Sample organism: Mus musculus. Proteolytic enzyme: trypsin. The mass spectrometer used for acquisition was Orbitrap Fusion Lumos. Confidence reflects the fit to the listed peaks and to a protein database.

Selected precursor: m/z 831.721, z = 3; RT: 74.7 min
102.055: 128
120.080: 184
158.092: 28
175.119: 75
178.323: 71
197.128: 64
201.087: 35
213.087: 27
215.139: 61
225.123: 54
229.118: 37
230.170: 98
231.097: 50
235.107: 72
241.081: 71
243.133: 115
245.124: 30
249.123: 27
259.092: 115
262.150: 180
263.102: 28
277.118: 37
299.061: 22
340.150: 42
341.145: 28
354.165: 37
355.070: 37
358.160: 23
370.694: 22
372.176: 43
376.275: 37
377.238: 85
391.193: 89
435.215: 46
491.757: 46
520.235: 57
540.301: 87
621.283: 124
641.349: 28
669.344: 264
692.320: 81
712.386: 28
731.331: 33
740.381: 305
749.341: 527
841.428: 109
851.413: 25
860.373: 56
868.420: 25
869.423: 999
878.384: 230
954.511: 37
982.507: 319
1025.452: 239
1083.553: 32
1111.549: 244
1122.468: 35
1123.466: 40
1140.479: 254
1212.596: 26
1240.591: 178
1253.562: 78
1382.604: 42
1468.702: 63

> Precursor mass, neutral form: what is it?
M = (m/z − 1.00728) × 3 = 2492.141 Da.

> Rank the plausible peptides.
[TMT6plex]-FYEAELEELDFQ[Deamidated]GATEESR
Probability correct: 99%

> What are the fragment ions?
y1 at 175.119 | y2 at 262.150 | y3 at 391.193 | y4 at 520.235 | y5 at 621.283 | y6 at 692.320 | y7 at 749.341 | y8 at 878.384 | y9 at 1025.452 | y10 at 1140.479 | y11 at 1253.562 | y12 at 1382.604 | b1 at 377.238 | b2 at 540.301 | b3 at 669.344 | b4 at 740.381 | b5 at 869.423 | b6 at 982.507 | b7 at 1111.549 | b8 at 1240.591 | b10 at 1468.702 | y1-NH3 at 158.092 | y2-NH3 at 245.124 | y7-H2O at 731.331 | y8-H2O at 860.373 | y10-H2O at 1122.468 | b5-H2O at 851.413 | a3 at 641.349 | a4 at 712.386 | a5 at 841.428 | a6 at 954.511 | a7 at 1083.553 | a8 at 1212.596 | internal-EA at 201.087 | internal-TE-H2O at 213.087 | internal-EL-CO at 215.139 | internal-EL-H2O at 225.123 | internal-LD at 229.118 | internal-TE at 231.097 | internal-DF-CO at 235.107 | internal-EE-H2O at 241.081 | internal-EL at 243.133 | internal-FQ[Deamidated]-CO at 249.123 | internal-EE at 259.092 | internal-DF at 263.102 | internal-FQ[Deamidated] at 277.118 | internal-ELD-H2O at 340.150 | internal-ELE-H2O at 354.165 | internal-ELD at 358.160 | internal-ELE at 372.176 | immonium E at 102.055 | immonium F at 120.080 | intact tag at 230.170 | y10-H2O 13C at 1123.466